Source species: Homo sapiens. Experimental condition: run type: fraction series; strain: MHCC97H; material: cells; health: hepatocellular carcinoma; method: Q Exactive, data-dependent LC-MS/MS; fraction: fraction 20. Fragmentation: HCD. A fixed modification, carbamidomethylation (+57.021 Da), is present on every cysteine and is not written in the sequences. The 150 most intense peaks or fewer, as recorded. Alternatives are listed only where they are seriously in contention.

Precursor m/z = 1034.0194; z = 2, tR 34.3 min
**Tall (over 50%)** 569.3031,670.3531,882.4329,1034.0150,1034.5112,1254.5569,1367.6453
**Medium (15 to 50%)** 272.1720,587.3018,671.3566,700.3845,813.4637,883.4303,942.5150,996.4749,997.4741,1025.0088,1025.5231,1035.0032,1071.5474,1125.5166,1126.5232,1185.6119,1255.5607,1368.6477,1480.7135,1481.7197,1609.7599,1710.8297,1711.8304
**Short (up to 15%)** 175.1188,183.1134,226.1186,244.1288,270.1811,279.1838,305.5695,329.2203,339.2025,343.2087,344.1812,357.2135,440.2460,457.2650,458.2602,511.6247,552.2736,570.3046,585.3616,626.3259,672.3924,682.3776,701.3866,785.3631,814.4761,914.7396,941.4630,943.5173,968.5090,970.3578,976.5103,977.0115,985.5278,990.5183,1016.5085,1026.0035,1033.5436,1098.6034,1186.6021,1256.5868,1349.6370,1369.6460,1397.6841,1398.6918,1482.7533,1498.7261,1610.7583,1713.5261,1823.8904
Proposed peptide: DKLTELLEENPDTPEAPR
Assignment confidence: 0.99
Modifications: none
Calculated monoisotopic mass: 2066.0168 Da
Precursor error: +3.6 ppm
Explained intensity: 89%
Protein: Dystonin (DST, Q03001)
Position in protein: 4577-4594
Neutral mass: 2066.024 Da
Ions assigned: 175.1188 y1, 272.1720 y2, 343.2087 y3, 569.3031 y5, 670.3531 y6, 882.4329 y8, 996.4749 y9, 1125.5166 y10, 1254.5569 y11, 1367.6453 y12, 1480.7135 y13, 1609.7599 y14, 1710.8297 y15, 1823.8904 y16, 976.5103 y17²⁺, 244.1288 b2, 357.2135 b3, 458.2602 b4, 587.3018 b5, 700.3845 b6, 813.4637 b7, 942.5150 b8, 1071.5474 b9, 1185.6119 b10, 1397.6841 b12, 1498.7261 b13, 552.2736 y5-NH3, 1349.6370 y12-H2O, 226.1186 b2-H2O, 339.2025 b3-H2O, 440.2460 b4-H2O, 682.3776 b6-H2O, 329.2203 a3, 672.3924 a6, 1025.0088 p-H2O²⁺, 1034.0150 p²⁺, 344.1812 internal LTE, 457.2650 internal LTEL, 570.3046 y5 M+1, 671.3566 y6 M+1, 701.3866 b6 M+1, 883.4303 y8 M+1, 943.5173 b8 M+1, 977.0115 y17²⁺ M+1, 997.4741 y9 M+1, 1034.5112 p²⁺ M+1, 1126.5232 y10 M+1, 1255.5607 y11 M+1, 1368.6477 y12 M+1, 1369.6460 y12 M+2, 1398.6918 b12 M+1, 1481.7197 y13 M+1, 1610.7583 y14 M+1, 1711.8304 y15 M+1